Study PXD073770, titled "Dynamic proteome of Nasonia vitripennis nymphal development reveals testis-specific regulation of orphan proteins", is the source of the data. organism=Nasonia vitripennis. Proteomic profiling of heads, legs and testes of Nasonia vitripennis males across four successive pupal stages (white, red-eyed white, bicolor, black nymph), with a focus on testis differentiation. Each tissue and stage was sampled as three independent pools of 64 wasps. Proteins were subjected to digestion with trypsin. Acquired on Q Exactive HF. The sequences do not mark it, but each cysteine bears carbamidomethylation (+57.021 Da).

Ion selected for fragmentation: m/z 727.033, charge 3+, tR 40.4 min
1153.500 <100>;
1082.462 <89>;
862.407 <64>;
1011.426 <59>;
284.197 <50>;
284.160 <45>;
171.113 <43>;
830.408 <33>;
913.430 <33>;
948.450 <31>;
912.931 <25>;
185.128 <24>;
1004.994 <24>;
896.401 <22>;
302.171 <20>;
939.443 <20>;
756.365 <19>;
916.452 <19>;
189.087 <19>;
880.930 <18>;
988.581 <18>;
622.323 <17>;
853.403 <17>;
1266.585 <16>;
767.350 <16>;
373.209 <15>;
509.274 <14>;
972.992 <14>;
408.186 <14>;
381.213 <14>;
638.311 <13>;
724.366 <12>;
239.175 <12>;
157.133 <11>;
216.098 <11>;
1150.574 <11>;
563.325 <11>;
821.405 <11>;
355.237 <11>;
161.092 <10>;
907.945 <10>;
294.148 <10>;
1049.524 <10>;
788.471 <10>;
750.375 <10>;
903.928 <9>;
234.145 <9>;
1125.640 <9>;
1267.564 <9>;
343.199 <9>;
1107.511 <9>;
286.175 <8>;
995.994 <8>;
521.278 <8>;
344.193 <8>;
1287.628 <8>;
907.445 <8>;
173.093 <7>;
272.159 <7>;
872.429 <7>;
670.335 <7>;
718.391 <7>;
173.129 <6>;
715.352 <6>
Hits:
  GILATPDHSHTGELQTLNM[Oxidation]K (99%)
Modified residues: oxidation on M19 | Formula: C92H151N27O32S | Protein's organism: Nasonia vitripennis | Observed mass: 2178.077 Da
Matched peaks: 171.113 is b2, 284.197 is b3, 286.175 is internal-LAT, 294.148 is y2, 343.199 is internal-LQT, 344.193 is y3-CH4SO, 355.237 is b4, 408.186 is y3, 521.278 is y4, 622.323 is y5, 715.352 is b14 2+, 724.366 is y13-CH4SO 2+, 750.375 is y6, 756.365 is y13 2+, 821.405 is b16-NH3 2+, 830.408 is y15-CH4SO 2+, 853.403 is y15-H2O 2+, 862.407 is y15 2+, 880.930 is y16-CH4SO 2+, 903.928 is y16-H2O 2+, 912.931 is y16 2+, 913.430 is y16 2+ M+1, 916.452 is y17-CH4SO 2+, 939.443 is y17-H2O 2+, 948.450 is y17 2+, 972.992 is y18-CH4SO 2+, 995.994 is y18-H2O 2+, 1004.994 is y18 2+, 1049.524 is y9, 1150.574 is y10, 1287.628 is y11
Apparently also in the isolation window: TSIAADEEEGAFSK [z=2] - 189.087 is b2, 234.145 is y2, 302.171 is b3, 373.209 is b4, 381.213 is y3, 509.274 is y5, 638.311 is y6, 896.401 is y8, 1011.426 is y9, 1082.462 is y10, 1153.500 is y11, 1266.585 is y12